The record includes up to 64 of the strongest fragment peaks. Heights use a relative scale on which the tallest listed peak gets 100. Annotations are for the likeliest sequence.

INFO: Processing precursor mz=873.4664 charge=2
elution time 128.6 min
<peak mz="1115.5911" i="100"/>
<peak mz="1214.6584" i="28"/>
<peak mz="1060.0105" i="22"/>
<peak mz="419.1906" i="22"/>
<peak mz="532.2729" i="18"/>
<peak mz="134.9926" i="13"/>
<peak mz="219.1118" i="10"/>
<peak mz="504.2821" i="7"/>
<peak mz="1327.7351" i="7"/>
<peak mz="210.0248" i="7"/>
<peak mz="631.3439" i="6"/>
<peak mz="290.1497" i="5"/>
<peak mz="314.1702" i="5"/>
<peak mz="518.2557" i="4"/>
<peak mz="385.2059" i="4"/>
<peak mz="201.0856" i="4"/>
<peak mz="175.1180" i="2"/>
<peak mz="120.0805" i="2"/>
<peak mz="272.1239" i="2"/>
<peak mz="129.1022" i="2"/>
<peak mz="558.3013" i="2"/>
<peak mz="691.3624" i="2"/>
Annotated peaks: 120.08 is imm. F, 129.10 is y1-H2O, 201.09 is int AE, 219.11 is b2, 272.12 is int AAE, 290.15 is b3, 314.17 is int AEI, 385.21 is int AAEI, 419.19 is b4, 504.28 is a5, 532.27 is b5, 558.30 is y10 2+, 631.34 is b6, 691.36 is y6, 1115.59 is y10, 1214.66 is y11, 1327.74 is y12
Matches:
1) FAAEIVPVEVTEGKEK [0.90]
Modified residues: none
Calculated mass: 1744.9247 Da
Precursor error: -3.7 ppm
Cleavages seen: 6 of 15
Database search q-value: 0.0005
Protein's organism: Pseudomonas putida
Precursor neutral mass: 1744.918 Da
Order taken from the database: F1-A2, P7-V10, T11-K16

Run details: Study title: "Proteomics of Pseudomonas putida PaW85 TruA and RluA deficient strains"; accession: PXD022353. The sample material stems from Pseudomonas putida KT2440. Conditions of this sample: strain: PaW85 (KT2440 isogenic); material: whole cells; genotype: wild type; medium: M9 glucose + casamino acids; time: mid-log phase. Digestion enzyme: trypsin. Instrument | LTQ Orbitrap XL.